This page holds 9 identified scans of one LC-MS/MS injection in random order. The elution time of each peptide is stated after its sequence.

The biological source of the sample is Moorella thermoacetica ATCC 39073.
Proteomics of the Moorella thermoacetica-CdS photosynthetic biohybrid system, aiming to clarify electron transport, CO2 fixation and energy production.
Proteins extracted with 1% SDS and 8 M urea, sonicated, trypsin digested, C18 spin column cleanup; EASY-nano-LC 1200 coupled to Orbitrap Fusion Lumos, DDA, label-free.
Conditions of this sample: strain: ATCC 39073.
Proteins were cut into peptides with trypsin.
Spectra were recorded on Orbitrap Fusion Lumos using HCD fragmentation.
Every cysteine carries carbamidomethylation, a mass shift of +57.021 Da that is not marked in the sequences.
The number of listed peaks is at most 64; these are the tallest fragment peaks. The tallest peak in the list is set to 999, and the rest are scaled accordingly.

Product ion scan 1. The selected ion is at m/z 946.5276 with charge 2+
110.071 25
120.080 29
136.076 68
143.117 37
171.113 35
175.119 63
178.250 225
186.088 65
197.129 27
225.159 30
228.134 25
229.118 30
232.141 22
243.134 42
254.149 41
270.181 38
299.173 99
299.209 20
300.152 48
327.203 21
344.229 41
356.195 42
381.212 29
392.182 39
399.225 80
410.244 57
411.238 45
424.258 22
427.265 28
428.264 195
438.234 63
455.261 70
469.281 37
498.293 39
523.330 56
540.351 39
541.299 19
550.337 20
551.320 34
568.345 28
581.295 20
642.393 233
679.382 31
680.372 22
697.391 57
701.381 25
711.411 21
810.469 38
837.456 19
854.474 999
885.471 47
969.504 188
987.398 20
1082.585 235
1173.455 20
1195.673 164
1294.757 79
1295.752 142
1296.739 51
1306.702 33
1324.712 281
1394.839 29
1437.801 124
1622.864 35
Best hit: VGIGQIEIIDPDTLPVGR - confident, 99%
Peaks accounted for:
110.071 25 ?
120.080 29 ?
136.076 68 ?
143.117 37 int. GI-CO
171.113 35 int. GI
175.119 63 y1
178.250 225 ?
186.088 65 int. GQ
197.129 27 int. PV
225.159 30 ?
228.134 25 int. GIG
229.118 30 int. ID
232.141 22 y2
243.134 42 int. IE
254.149 41 int. PVG
270.181 38 b3
299.173 99 int. IGQ
299.209 20 a4
300.152 48 ?
327.203 21 b4
344.229 41 ?
356.195 42 int. GIGQ
381.212 29 ?
392.182 39 ?
399.225 80 ?
410.244 57 ?
411.238 45 y4-NH3
424.258 22 ?
427.265 28 a5
428.264 195 y4
438.234 63 b5-NH3
455.261 70 b5
469.281 37 ?
498.293 39 ?
523.330 56 ?
540.351 39 a6
541.299 19 ?
550.337 20 b6-H2O
551.320 34 b6-NH3
568.345 28 b6
581.295 20 ?
642.393 233 y6
679.382 31 b7-H2O
680.372 22 ?
697.391 57 b7
701.381 25 ?
711.411 21 ?
810.469 38 b8
837.456 19 y8-NH3
854.474 999 y8
885.471 47 ?
969.504 188 y9
987.398 20 ?
1082.585 235 y10
1173.455 20 ?
1195.673 164 y11
1294.757 79 ?
1295.752 142 ?
1296.739 51 ?
1306.702 33 y12-H2O
1324.712 281 y12
1394.839 29 ?
1437.801 124 y13
1622.864 35 y15
Eluted at 101.0 min

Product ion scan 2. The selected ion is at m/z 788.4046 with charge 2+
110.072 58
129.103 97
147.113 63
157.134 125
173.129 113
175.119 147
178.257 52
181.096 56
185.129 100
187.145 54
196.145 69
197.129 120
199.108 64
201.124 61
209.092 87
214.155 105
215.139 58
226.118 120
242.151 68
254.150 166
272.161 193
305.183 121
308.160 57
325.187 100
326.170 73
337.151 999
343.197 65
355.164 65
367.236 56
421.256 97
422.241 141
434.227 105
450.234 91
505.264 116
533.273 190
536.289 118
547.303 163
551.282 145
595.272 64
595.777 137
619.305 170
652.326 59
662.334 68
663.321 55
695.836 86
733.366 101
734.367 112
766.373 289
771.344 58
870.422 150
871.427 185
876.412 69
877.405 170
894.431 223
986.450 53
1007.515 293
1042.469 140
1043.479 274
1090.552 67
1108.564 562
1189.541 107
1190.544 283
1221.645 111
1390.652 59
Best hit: EPQITLQFNAEGTK - confident, 99%
Peaks accounted for:
110.072 58 ?
129.103 97 y1-H2O
147.113 63 y1
157.134 125 ?
173.129 113 ?
175.119 147 ?
178.257 52 ?
181.096 56 ?
185.129 100 ?
187.145 54 int. IT-CO
196.145 69 ?
197.129 120 int. IT-H2O
199.108 64 a2
201.124 61 ?
209.092 87 b2-H2O
214.155 105 int. QI-CO
215.139 58 int. IT
226.118 120 int. PQ
242.151 68 int. QI
254.150 166 ?
272.161 193 ?
305.183 121 y3
308.160 57 ?
325.187 100 int. QIT-H2O
326.170 73 ?
337.151 999 b3-H2O
343.197 65 int. QIT
355.164 65 b3
367.236 56 ?
421.256 97 ?
422.241 141 ?
434.227 105 y4
450.234 91 b4-H2O
505.264 116 y5
533.273 190 ?
536.289 118 ?
547.303 163 ?
551.282 145 b5-H2O
595.272 64 ?
595.777 137 ?
619.305 170 y6
652.326 59 ?
662.334 68 ?
663.321 55 ?
695.836 86 ?
733.366 101 ?
734.367 112 ?
766.373 289 y7
771.344 58 ?
870.422 150 ?
871.427 185 ?
876.412 69 y8-H2O
877.405 170 y8-NH3
894.431 223 y8
986.450 53 ?
1007.515 293 y9
1042.469 140 ?
1043.479 274 ?
1090.552 67 y10-H2O
1108.564 562 y10
1189.541 107 ?
1190.544 283 ?
1221.645 111 y11
1390.652 59 ?
Eluted at 67.5 min

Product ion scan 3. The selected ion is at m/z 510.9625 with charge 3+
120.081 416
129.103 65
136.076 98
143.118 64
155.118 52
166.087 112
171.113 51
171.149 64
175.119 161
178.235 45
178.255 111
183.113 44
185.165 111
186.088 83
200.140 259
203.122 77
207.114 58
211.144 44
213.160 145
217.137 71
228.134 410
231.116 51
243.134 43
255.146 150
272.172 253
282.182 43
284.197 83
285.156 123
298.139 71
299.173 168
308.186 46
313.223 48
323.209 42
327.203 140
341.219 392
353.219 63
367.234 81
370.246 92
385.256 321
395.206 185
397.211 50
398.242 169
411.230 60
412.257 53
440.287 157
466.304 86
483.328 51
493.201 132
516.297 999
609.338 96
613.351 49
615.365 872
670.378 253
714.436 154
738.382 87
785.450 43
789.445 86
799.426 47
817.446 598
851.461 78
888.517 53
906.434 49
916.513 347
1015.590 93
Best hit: KLELEGFVVMIPR - confident, 99%
Peaks accounted for:
120.081 416 immonium F
129.103 65 ?
136.076 98 ?
143.118 64 ?
155.118 52 ?
166.087 112 ?
171.113 51 ?
171.149 64 ?
175.119 161 y1
178.235 45 ?
178.255 111 ?
183.113 44 ?
185.165 111 ?
186.088 83 ?
200.140 259 ?
203.122 77 int. VM-CO
207.114 58 ?
211.144 44 int. IP
213.160 145 ?
217.137 71 ?
228.134 410 ?
231.116 51 int. VM
243.134 43 int. LE
255.146 150 y2-NH3
272.172 253 y2
282.182 43 ?
284.197 83 ?
285.156 123 ?
298.139 71 ?
299.173 168 ?
308.186 46 y5++
313.223 48 ?
323.209 42 ?
327.203 140 ?
341.219 392 ?
353.219 63 b3-H2O
367.234 81 ?
370.246 92 ?
385.256 321 y3
395.206 185 ?
397.211 50 ?
398.242 169 ?
411.230 60 ?
412.257 53 ?
440.287 157 ?
466.304 86 b4-H2O
483.328 51 ?
493.201 132 ?
516.297 999 y4
609.338 96 ?
613.351 49 b5
615.365 872 y5
670.378 253 b6
714.436 154 y6
738.382 87 ?
785.450 43 ?
789.445 86 ?
799.426 47 ?
817.446 598 b7
851.461 78 ?
888.517 53 a8
906.434 49 ?
916.513 347 b8
1015.590 93 b9
Looks chimeric with: GILESIFSR, charge 2, m/z 511.29; its peaks: b2 (171.11), b3 (284.20), y5 (609.34), y6 (738.38), y7 (851.46)
Eluted at 95.5 min

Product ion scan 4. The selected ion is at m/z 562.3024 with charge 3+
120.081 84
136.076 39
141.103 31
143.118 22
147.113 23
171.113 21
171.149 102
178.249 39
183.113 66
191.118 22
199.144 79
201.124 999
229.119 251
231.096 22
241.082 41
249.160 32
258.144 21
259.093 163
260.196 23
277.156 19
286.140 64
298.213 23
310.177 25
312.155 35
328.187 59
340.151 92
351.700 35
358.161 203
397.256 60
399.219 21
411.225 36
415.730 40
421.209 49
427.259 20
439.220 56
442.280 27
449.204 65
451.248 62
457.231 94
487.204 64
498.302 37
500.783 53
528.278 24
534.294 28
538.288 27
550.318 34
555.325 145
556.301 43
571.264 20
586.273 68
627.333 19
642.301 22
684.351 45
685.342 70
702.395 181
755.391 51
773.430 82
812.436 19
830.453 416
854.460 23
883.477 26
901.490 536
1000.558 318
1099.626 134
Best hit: DLEEVVVAGAFGTHLK - confident, 99%
Peaks accounted for:
120.081 84 immonium F
136.076 39 ?
141.103 31 ?
143.118 22 int. VA-CO
147.113 23 y1
171.113 21 int. VA
171.149 102 int. VV-CO
178.249 39 ?
183.113 66 ?
191.118 22 ?
199.144 79 int. VV
201.124 999 a2
229.119 251 b2
231.096 22 int. EE-CO
241.082 41 int. EE-H2O
249.160 32 ?
258.144 21 ?
259.093 163 int. EE
260.196 23 y2
277.156 19 ?
286.140 64 ?
298.213 23 int. VVV
310.177 25 int. EVV-H2O
312.155 35 ?
328.187 59 int. EVV
340.151 92 b3-H2O
351.700 35 y6++
358.161 203 b3
397.256 60 y3
399.219 21 ?
411.225 36 ?
415.730 40 y8++
421.209 49 ?
427.259 20 int. EVVV
439.220 56 ?
442.280 27 ?
449.204 65 ?
451.248 62 y9++
457.231 94 int. EEVV
487.204 64 b4
498.302 37 y4
500.783 53 y10++
528.278 24 ?
534.294 28 ?
538.288 27 ?
550.318 34 y11++
555.325 145 y5
556.301 43 parent-H2O+++
571.264 20 ?
586.273 68 b5
627.333 19 ?
642.301 22 ?
684.351 45 ?
685.342 70 b6
702.395 181 y6
755.391 51 ?
773.430 82 y7
812.436 19 y8-H2O
830.453 416 y8
854.460 23 ?
883.477 26 y9-H2O
901.490 536 y9
1000.558 318 y10
1099.626 134 y11
Eluted at 94.5 min

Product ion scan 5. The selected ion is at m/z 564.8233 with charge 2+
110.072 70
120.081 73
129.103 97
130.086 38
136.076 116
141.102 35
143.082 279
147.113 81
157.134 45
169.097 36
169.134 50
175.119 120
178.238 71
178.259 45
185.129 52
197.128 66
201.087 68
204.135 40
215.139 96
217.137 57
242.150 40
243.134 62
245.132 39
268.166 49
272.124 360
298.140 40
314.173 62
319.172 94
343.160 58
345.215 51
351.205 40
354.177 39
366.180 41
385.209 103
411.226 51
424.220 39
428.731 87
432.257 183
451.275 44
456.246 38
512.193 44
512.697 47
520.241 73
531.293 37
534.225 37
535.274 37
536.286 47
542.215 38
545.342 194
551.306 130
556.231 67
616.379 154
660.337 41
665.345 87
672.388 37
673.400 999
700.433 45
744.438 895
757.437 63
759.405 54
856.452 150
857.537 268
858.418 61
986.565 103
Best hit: AAELAGAILSGR - confident, 99%
Peaks accounted for:
110.072 70 ?
120.081 73 ?
129.103 97 ?
130.086 38 ?
136.076 116 ?
141.102 35 ?
143.082 279 b2
147.113 81 ?
157.134 45 int. LA-CO
169.097 36 ?
169.134 50 ?
175.119 120 y1
178.238 71 ?
178.259 45 ?
185.129 52 int. LA
197.128 66 ?
201.087 68 int. AE
204.135 40 ?
215.139 96 int. EL-CO
217.137 57 ?
242.150 40 int. LAG
243.134 62 int. EL
245.132 39 ?
268.166 49 ?
272.124 360 b3
298.140 40 ?
314.173 62 int. AEL
319.172 94 y3
343.160 58 ?
345.215 51 ?
351.205 40 ?
354.177 39 ?
366.180 41 ?
385.209 103 b4
411.226 51 ?
424.220 39 ?
428.731 87 ?
432.257 183 y4
451.275 44 ?
456.246 38 b5
512.193 44 ?
512.697 47 ?
520.241 73 ?
531.293 37 ?
534.225 37 ?
535.274 37 ?
536.286 47 ?
542.215 38 ?
545.342 194 y5
551.306 130 ?
556.231 67 ?
616.379 154 y6
660.337 41 ?
665.345 87 ?
672.388 37 ?
673.400 999 y7
700.433 45 ?
744.438 895 y8
757.437 63 ?
759.405 54 ?
856.452 150 ?
857.537 268 ?
858.418 61 ?
986.565 103 y10
Looks chimeric with: AAMPVEWPTK, charge 2, m/z 565.29; its peaks: y1 (147.11), y3 (345.22), y4 (531.29), y5 (660.34), y6 (759.41), y7 (856.45)
Eluted at 58.2 min

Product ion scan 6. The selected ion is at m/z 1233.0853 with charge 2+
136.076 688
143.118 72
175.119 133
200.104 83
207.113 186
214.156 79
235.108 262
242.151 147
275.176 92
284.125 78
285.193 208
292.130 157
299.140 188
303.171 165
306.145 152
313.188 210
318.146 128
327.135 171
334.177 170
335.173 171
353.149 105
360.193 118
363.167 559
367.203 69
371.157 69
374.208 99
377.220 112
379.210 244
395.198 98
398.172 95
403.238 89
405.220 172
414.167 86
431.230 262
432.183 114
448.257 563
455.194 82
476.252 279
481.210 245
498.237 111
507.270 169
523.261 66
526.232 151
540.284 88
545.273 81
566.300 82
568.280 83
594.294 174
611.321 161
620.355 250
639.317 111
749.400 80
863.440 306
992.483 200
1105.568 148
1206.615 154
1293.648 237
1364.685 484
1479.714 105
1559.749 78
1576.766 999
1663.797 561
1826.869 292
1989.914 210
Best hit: YAAGIYYSPDASTLENELQGFR - confident, 99%
Peaks accounted for:
136.076 688 immonium Y
143.118 72 ?
175.119 133 y1
200.104 83 int. AAG
207.113 186 a2
214.156 79 int. LQ-CO
235.108 262 b2
242.151 147 int. LQ
275.176 92 ?
284.125 78 int. PDA
285.193 208 ?
292.130 157 ?
299.140 188 int. YY-CO
303.171 165 ?
306.145 152 b3
313.188 210 int. AAGI
318.146 128 ?
327.135 171 int. YY
334.177 170 int. GIY
335.173 171 a4
353.149 105 ?
360.193 118 ?
363.167 559 b4
367.203 69 ?
371.157 69 int. SPDA
374.208 99 ?
377.220 112 ?
379.210 244 y3
395.198 98 ?
398.172 95 ?
403.238 89 ?
405.220 172 ?
414.167 86 int. YYS
431.230 262 ?
432.183 114 ?
448.257 563 a5
455.194 82 ?
476.252 279 b5
481.210 245 ?
498.237 111 ?
507.270 169 y4
523.261 66 ?
526.232 151 ?
540.284 88 ?
545.273 81 ?
566.300 82 ?
568.280 83 ?
594.294 174 ?
611.321 161 a6
620.355 250 y5
639.317 111 b6
749.400 80 y6
863.440 306 y7
992.483 200 y8
1105.568 148 y9
1206.615 154 y10
1293.648 237 y11
1364.685 484 y12
1479.714 105 y13
1559.749 78 y14-NH3
1576.766 999 y14
1663.797 561 y15
1826.869 292 y16
1989.914 210 y17
Eluted at 104.8 min

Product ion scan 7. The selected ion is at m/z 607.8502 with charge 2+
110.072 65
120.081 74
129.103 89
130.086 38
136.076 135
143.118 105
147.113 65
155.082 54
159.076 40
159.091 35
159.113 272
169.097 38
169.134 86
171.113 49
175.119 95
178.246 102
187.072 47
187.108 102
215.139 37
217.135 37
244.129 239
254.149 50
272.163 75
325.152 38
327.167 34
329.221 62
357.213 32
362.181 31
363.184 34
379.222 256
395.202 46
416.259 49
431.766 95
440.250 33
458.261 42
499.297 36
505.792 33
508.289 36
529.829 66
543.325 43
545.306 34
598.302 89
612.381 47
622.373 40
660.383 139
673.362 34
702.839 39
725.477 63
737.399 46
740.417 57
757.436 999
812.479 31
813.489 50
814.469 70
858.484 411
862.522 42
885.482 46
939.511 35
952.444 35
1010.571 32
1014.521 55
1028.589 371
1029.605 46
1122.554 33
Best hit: SVGLTPPFIQR - confident, 99%
Peaks accounted for:
110.072 65 ?
120.081 74 immonium F
129.103 89 ?
130.086 38 ?
136.076 135 ?
143.118 105 int. GL-CO
147.113 65 ?
155.082 54 ?
159.076 40 ?
159.091 35 ?
159.113 272 a2
169.097 38 b2-H2O
169.134 86 ?
171.113 49 int. GL
175.119 95 y1
178.246 102 ?
187.072 47 ?
187.108 102 b2
215.139 37 int. LT
217.135 37 ?
244.129 239 b3
254.149 50 int. GLT-H2O
272.163 75 int. GLT
325.152 38 ?
327.167 34 ?
329.221 62 a4
357.213 32 b4
362.181 31 ?
363.184 34 ?
379.222 256 y6++
395.202 46 ?
416.259 49 y3
431.766 95 ?
440.250 33 b5-H2O
458.261 42 b5
499.297 36 ?
505.792 33 y9-H2O++
508.289 36 ?
529.829 66 ?
543.325 43 ?
545.306 34 ?
598.302 89 ?
612.381 47 ?
622.373 40 ?
660.383 139 y5
673.362 34 ?
702.839 39 ?
725.477 63 ?
737.399 46 ?
740.417 57 y6-NH3
757.436 999 y6
812.479 31 ?
813.489 50 ?
814.469 70 ?
858.484 411 y7
862.522 42 ?
885.482 46 ?
939.511 35 ?
952.444 35 ?
1010.571 32 y9-H2O
1014.521 55 ?
1028.589 371 y9
1029.605 46 ?
1122.554 33 ?
Eluted at 71.6 min

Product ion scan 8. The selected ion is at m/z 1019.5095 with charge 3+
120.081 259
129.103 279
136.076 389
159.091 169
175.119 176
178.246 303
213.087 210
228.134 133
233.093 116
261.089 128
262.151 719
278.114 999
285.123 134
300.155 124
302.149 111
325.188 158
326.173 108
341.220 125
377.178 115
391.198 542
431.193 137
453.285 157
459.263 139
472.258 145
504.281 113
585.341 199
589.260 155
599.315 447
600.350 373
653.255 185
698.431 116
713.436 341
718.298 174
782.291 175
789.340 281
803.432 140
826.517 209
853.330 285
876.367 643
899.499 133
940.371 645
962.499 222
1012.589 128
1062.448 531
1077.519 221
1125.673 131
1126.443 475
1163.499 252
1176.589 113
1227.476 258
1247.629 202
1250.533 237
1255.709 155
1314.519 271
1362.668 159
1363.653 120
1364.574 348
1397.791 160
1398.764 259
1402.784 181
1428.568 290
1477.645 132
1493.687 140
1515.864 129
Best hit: YNLLEGIKPGGIFLLNSTWSAEEM[Oxidation]DSR - confident, 99%
Peaks accounted for:
120.081 259 immonium F
129.103 279 ?
136.076 389 immonium Y
159.091 169 immonium W
175.119 176 y1
178.246 303 ?
213.087 210 ?
228.134 133 int. NL
233.093 116 ?
261.089 128 b2-NH3
262.151 719 y2
278.114 999 b2
285.123 134 ?
300.155 124 int. LEG
302.149 111 ?
325.188 158 int. PGGI
326.173 108 ?
341.220 125 int. NLL
377.178 115 y3
391.198 542 b3
431.193 137 ?
453.285 157 ?
459.263 139 ?
472.258 145 int. PGGIF
504.281 113 b4
585.341 199 int. PGGIFL
589.260 155 y5-CH4SO
599.315 447 ?
600.350 373 ?
653.255 185 y5
698.431 116 ?
713.436 341 ?
718.298 174 y6-CH4SO
782.291 175 y6
789.340 281 y7-CH4SO
803.432 140 b7
826.517 209 ?
853.330 285 y7
876.367 643 y8-CH4SO
899.499 133 ?
940.371 645 y8
962.499 222 ?
1012.589 128 ?
1062.448 531 y9-CH4SO
1077.519 221 ?
1125.673 131 ?
1126.443 475 y9
1163.499 252 y10-CH4SO
1176.589 113 ?
1227.476 258 y10
1247.629 202 ?
1250.533 237 y11-CH4SO
1255.709 155 b12
1314.519 271 y11
1362.668 159 ?
1363.653 120 ?
1364.574 348 y12-CH4SO
1397.791 160 ?
1398.764 259 ?
1402.784 181 b13
1428.568 290 y12
1477.645 132 ?
1493.687 140 ?
1515.864 129 b14
Looks chimeric with: VWELM[Oxidation]DAVDSYIPTPER, charge 2, m/z 1018.99; its peaks: y5 (599.32), y8 (962.50), y9 (1077.52), y10 (1176.59), y11 (1247.63)
Eluted at 105.6 min

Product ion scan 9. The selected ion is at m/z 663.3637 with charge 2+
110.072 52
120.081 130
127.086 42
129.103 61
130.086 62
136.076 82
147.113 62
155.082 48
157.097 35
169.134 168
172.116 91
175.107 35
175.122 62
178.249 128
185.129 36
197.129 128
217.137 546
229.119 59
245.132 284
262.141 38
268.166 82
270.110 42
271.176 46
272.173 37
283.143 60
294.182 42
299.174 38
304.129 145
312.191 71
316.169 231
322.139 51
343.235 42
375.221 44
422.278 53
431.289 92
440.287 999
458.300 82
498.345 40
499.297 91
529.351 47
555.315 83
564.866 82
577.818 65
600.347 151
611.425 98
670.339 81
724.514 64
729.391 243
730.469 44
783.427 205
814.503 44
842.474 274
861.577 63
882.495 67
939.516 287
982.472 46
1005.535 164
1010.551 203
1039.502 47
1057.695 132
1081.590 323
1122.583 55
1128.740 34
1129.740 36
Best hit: MLAAGVLDDPPVK - confident, 99%
Peaks accounted for:
110.072 52 ?
120.081 130 ?
127.086 42 ?
129.103 61 y1-H2O
130.086 62 y1-NH3
136.076 82 ?
147.113 62 y1
155.082 48 ?
157.097 35 int. GV
169.134 168 int. PV-CO
172.116 91 ?
175.107 35 ?
175.122 62 ?
178.249 128 ?
185.129 36 int. LA
197.129 128 int. PV
217.137 546 a2
229.119 59 int. LD
245.132 284 b2
262.141 38 ?
268.166 82 ?
270.110 42 ?
271.176 46 ?
272.173 37 ?
283.143 60 ?
294.182 42 int. PPV
299.174 38 int. AAGV
304.129 145 ?
312.191 71 ?
316.169 231 b3
322.139 51 ?
343.235 42 y3
375.221 44 ?
422.278 53 y4-H2O
431.289 92 ?
440.287 999 y4
458.300 82 ?
498.345 40 ?
499.297 91 ?
529.351 47 ?
555.315 83 y5
564.866 82 ?
577.818 65 ?
600.347 151 ?
611.425 98 ?
670.339 81 y6
724.514 64 ?
729.391 243 ?
730.469 44 ?
783.427 205 y7
814.503 44 ?
842.474 274 ?
861.577 63 ?
882.495 67 y8
939.516 287 y9
982.472 46 ?
1005.535 164 ?
1010.551 203 y10
1039.502 47 ?
1057.695 132 ?
1081.590 323 y11
1122.583 55 ?
1128.740 34 ?
1129.740 36 ?
Eluted at 62.6 min